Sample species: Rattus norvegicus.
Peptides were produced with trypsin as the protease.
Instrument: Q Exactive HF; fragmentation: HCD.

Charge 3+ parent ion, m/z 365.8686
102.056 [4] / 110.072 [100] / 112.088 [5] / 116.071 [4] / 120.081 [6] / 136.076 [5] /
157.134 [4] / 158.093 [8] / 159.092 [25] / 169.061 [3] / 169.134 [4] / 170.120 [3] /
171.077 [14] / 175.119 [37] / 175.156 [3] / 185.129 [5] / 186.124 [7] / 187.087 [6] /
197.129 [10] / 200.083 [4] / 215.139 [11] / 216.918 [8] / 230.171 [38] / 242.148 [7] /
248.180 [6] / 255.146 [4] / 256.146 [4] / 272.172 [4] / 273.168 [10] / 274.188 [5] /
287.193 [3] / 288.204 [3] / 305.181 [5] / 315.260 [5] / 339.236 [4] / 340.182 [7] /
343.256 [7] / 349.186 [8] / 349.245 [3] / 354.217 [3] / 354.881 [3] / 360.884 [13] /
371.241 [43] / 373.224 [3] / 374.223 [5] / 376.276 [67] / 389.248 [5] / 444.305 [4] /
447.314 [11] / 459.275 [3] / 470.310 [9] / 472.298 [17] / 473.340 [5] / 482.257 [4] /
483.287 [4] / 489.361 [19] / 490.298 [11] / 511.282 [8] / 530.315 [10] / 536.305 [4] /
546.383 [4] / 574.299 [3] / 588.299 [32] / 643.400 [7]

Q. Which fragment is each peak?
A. 175.12 y1, 274.19 y2, 371.24 y3, 186.12 y3 2+, 287.19 b1, 588.30 b3, 158.09 y1-NH3, 354.22 y3-NH3, 110.07 immonium H, 112.09 immonium R-NH3, 159.09 immonium W, 230.17 whole tag

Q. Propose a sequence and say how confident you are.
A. [TMT6plex]-GWDHPVR
Probability: 0.98

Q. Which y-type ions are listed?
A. y1, y2 and y3.

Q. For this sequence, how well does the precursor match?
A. The deviation from the calculated m/z of 365.8681 is +1.4 ppm.

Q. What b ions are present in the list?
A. b1 and b3.

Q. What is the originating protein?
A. Zinc finger FYVE domain-containing protein 1 (Zfyve1, D4A3T4), residues 759 to 765.